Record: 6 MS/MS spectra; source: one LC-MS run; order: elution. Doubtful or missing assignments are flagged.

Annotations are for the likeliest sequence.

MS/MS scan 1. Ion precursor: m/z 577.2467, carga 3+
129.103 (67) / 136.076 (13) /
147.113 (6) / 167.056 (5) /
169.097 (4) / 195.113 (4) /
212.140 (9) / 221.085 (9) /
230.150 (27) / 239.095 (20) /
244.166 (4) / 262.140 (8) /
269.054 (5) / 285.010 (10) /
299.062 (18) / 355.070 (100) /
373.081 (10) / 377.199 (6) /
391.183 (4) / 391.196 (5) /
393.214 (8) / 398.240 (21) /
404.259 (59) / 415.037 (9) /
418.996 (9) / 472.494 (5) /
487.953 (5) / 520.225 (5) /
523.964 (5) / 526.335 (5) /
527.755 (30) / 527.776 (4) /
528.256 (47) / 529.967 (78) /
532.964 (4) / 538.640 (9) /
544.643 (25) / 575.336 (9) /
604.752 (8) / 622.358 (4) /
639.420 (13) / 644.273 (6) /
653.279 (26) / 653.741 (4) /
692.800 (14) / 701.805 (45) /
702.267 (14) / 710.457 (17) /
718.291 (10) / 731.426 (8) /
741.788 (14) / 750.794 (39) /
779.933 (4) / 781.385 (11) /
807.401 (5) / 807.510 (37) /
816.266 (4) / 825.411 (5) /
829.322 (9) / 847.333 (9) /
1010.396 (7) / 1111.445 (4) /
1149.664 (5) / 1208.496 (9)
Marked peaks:
* 147.113 = y1
* 262.140 = y2
* 391.183 = y3
* 520.225 = y4
* 816.266 = y6
* 653.741 = y10++
* 702.267 = y11++
* 750.794 = y12++
* 230.150 = b2
* 622.358 = b6
* 393.214 = b7++
* 129.103 = y1-H2O
* 718.291 = y6-H3PO4
* 847.333 = y7-H3PO4
* 1010.396 = y8-H3PO4
* 1111.445 = y9-H3PO4
* 1208.496 = y10-H3PO4
* 604.752 = y10-H3PO4++
* 653.279 = y11-H3PO4++
* 701.805 = y12-H3PO4++
* 741.788 = y12-H2O++
* 212.140 = b2-H2O
* 136.076 = imm. Y
Candidate: TKPPPTYES[+79.9663]EEEDK [0.99]
Precursor error: +3.0 ppm
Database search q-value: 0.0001
Protein's organism: Mus musculus
Observed mass: 1728.718 Da

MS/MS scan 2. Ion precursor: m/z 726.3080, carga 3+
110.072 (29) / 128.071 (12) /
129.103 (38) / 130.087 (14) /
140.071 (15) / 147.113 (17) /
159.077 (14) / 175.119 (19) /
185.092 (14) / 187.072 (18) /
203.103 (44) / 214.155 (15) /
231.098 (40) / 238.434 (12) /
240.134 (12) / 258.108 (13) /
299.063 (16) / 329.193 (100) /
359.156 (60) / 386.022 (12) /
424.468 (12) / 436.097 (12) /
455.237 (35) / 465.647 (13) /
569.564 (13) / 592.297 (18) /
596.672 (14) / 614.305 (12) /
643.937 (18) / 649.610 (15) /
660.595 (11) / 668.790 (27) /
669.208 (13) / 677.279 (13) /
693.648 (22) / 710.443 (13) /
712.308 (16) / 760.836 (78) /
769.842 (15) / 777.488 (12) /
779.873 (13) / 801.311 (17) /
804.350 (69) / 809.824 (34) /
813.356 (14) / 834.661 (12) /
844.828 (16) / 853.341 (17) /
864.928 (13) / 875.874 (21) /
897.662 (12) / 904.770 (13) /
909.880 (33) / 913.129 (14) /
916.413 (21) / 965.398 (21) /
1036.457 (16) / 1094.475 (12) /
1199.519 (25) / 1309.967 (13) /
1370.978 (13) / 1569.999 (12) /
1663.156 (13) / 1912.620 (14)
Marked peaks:
* 175.119 = y1
* 329.193 = y3
* 809.824 = y14++
* 853.341 = y15++
* 909.880 = y16++
* 649.610 = y17+++
* 231.098 = b2
* 359.156 = b3
* 455.237 = y5-H3PO4
* 592.297 = y6-H3PO4
* 1036.457 = y10-H3PO4
* 1199.519 = y11-H3PO4
* 668.790 = y12-H3PO4++
* 712.308 = y13-H3PO4++
* 760.836 = y14-H3PO4++
* 801.311 = y14-NH3++
* 844.828 = y15-NH3++
* 965.398 = y17-NH3++
* 875.874 = b16-H3PO4++
* 203.103 = a2
* 693.648 = precursor-H3PO4+++
* 185.092 = internal SP
* 258.108 = internal EQ
* 110.072 = imm. H
Candidate: TEQLSPSHYNDQSHGS[+79.9663]PGR [0.99]
Precursor error: +2.3 ppm
Protein's organism: Mus musculus
Observed mass: 2175.902 Da

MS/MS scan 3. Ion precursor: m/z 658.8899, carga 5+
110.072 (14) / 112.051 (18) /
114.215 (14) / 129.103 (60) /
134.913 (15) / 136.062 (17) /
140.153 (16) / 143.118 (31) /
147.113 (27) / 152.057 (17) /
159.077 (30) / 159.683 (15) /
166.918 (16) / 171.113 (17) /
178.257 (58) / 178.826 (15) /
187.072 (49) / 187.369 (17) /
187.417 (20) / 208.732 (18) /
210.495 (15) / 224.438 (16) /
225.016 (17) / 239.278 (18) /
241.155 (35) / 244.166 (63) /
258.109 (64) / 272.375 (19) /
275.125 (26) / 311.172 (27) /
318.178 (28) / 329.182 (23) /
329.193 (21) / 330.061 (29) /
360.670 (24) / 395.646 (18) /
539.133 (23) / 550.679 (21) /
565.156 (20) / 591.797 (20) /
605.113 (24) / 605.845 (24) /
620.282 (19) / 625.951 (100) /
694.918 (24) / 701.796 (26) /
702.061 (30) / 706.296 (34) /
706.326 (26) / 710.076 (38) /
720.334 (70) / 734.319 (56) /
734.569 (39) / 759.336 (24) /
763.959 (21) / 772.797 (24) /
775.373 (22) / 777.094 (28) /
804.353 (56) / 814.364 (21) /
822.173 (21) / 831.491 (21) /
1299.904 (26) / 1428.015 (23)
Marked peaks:
* 147.113 = y1
* 244.166 = y2
* 720.334 = y6
* 360.670 = y6++
* 187.072 = b2
* 258.109 = b3
* 129.103 = y1-H2O
* 159.077 = a2
* 110.072 = imm. H
Candidate: ADAVLGEAHHHSDHHTGQTHGPPT[+79.9663]PPTT[+79.9663]PK [0.15] / ADAVLGEAHHHSDHHTGQT[+79.9663]HGPPTPPTT[+79.9663]PK [0.15] / ADAVLGEAHHHS[+79.9663]DHHTGQTHGPPTPPTT[+79.9663]PK [0.10] / ADAVLGEAHHHSDHHT[+79.9663]GQTHGPPTPPTT[+79.9663]PK [0.05]
Observed mass: 3289.413 Da

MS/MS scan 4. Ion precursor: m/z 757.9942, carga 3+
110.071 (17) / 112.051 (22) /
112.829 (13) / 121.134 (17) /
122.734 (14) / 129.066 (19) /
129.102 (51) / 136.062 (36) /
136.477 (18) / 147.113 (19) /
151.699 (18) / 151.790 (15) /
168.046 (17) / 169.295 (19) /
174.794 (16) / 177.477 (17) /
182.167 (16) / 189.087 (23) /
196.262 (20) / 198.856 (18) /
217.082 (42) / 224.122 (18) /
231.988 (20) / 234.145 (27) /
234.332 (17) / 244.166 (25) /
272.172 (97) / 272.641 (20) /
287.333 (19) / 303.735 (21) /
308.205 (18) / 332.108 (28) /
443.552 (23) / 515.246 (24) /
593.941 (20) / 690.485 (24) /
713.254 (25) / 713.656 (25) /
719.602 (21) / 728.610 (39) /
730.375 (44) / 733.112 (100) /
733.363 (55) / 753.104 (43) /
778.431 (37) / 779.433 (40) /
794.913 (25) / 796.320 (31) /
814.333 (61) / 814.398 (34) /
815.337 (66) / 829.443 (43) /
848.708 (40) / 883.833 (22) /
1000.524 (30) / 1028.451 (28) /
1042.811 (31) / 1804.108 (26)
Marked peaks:
* 272.172 = y2
* 730.375 = y6
* 829.443 = y7
* 1028.451 = y17++
* 217.082 = b2
* 332.108 = b3
* 814.398 = y14-H3PO4++
* 189.087 = a2
Candidate: TDDSQETQDS[+79.9663]QKVELSEPR [0.65] / TDDSQET[+79.9663]QDSQKVELSEPR [0.25]
Protein's organism: Mus musculus
Observed mass: 2270.961 Da

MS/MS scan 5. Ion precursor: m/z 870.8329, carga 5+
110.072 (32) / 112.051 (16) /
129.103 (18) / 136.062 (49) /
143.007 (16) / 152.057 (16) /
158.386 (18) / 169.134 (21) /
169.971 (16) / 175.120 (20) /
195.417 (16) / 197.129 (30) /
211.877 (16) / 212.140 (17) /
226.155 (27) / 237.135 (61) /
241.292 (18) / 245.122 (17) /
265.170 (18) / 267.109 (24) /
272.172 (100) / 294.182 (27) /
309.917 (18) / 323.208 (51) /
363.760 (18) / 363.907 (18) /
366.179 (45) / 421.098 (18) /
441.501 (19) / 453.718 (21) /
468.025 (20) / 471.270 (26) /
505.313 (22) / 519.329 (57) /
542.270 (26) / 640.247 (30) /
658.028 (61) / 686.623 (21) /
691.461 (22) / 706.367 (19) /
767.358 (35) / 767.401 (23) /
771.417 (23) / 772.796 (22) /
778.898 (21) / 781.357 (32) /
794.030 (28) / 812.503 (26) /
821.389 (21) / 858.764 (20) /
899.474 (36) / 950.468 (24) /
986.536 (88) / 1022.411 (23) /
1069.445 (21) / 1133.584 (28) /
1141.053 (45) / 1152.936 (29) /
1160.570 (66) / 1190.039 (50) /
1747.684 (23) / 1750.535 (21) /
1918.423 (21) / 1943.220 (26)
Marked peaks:
* 175.120 = y1
* 272.172 = y2
* 640.247 = y6
* 1190.039 = y22++
* 237.135 = b2
* 366.179 = b3
* 1160.570 = b10
* 986.536 = b18++
* 658.028 = b18+++
* 1141.053 = y22-H3PO4++
* 542.270 = b5-H2O
* 294.182 = internal VPP
* 323.208 = internal PPK
* 519.329 = internal PPKPV
* 110.072 = imm. H
Candidate: VHEPPREDTVPPKPVPPVPPPTQHLQPEGDVSQQSGGS[+79.9663]PR [0.55]
Observed mass: 4349.128 Da

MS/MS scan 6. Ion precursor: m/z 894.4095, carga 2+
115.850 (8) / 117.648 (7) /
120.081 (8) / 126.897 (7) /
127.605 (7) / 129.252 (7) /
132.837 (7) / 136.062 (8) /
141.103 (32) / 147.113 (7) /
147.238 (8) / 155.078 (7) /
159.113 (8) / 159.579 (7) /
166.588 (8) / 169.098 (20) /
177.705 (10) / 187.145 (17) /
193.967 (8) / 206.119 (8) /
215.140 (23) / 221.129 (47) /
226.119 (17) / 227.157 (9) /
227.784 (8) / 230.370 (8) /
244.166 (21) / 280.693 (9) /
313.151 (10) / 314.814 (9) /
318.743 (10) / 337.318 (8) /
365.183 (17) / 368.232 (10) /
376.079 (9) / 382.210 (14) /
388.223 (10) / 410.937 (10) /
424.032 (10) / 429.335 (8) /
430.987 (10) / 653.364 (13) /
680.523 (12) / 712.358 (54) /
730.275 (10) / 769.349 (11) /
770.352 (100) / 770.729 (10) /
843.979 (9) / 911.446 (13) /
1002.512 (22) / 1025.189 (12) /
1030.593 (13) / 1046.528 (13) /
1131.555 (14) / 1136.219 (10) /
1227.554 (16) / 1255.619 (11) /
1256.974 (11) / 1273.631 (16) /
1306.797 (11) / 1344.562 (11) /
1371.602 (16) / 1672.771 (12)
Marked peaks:
* 147.113 = y1
* 244.166 = y2
* 769.349 = y7
* 1227.554 = y11
* 1371.602 = y13
* 770.352 = y15++
* 1273.631 = y13-H3PO4
* 221.129 = a2
* 226.119 = internal PAG
* 313.151 = internal PAGS
* 120.081 = imm. F
Candidate: TFPAGSSLEEASLSS[+79.9663]PK [0.70] / TFPAGSSLEEASLS[+79.9663]SPK [0.10] / TFPAGSSLEEAS[+79.9663]LSSPK [0.05]
Protein's organism: Mus musculus
Observed mass: 1786.804 Da

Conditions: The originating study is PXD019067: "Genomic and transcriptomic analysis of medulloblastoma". Material from Mus musculus was analysed. Conditions of this sample: material: cerebellar neural progenitor cells (primary culture); extract: phosphopeptides. Cleaved with trypsin. The instrument in this experiment was LTQ Orbitrap Elite.